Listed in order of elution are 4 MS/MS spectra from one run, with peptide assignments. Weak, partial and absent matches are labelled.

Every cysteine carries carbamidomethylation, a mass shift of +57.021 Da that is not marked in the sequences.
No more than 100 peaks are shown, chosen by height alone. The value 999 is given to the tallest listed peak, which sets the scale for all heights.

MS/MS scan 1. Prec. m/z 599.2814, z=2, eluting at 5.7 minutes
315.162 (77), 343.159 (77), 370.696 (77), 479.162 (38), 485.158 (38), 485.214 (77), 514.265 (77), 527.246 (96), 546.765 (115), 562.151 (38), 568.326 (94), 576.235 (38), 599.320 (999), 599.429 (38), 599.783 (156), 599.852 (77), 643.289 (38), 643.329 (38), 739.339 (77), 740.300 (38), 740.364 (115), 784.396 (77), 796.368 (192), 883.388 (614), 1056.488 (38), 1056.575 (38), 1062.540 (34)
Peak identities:
739.339: y9
796.368: y10 +G
883.388: y11 +S
315.162: b4
Interpretation: GGSISGGGYGSGGGK (60%)

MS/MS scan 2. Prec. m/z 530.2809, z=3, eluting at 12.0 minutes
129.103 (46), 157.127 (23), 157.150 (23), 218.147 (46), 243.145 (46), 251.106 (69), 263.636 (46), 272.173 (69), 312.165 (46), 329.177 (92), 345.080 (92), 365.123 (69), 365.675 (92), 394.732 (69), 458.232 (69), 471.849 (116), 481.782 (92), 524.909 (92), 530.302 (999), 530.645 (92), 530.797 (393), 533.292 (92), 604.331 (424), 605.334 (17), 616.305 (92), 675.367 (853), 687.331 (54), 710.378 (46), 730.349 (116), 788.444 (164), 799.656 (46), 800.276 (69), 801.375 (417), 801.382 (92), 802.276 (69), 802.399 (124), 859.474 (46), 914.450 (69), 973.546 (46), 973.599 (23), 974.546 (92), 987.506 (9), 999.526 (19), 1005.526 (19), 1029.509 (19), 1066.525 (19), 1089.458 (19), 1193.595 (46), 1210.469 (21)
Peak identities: -
Interpretation: unknown

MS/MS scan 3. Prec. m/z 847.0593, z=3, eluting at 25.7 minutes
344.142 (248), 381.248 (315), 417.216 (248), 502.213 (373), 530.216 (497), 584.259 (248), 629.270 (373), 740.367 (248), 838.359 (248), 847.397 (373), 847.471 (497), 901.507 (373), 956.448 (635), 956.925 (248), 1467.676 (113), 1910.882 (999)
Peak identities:
417.216: y4
740.367: y7 +SVH
1910.882: y19
530.216: b5
629.270: b6 +V
344.142: int(DEV)
381.248: int(PGLL)
Interpretation: GEDEVVPGLLACGEAACASVHGANR (60%)

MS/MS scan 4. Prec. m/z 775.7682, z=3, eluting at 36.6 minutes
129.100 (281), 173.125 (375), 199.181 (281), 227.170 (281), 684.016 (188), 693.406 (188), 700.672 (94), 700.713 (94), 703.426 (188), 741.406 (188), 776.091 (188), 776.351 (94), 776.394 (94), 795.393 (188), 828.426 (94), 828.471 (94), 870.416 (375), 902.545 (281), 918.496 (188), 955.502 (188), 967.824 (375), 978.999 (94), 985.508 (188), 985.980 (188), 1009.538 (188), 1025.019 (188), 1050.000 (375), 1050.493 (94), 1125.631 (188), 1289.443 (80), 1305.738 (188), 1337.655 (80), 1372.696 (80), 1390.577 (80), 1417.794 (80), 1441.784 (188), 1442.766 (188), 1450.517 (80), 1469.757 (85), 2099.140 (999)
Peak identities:
1441.784: y12
828.471: y14^2+ +TL
2099.140: y18
1469.757: b13
199.181: a2
Interpretation: LISLENTLHGMLFPLEEIKK (50%)

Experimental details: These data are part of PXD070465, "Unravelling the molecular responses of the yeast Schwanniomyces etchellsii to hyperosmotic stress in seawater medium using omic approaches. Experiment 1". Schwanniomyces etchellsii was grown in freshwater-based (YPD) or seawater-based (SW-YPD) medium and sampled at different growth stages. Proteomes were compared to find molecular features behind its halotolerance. Sample conditions: organism: Schwanniomyces etchellsii; strain: CECT 11406; material: yeast cells. Digestion of the proteins employed trypsin. The data come from TripleTOF 6600+.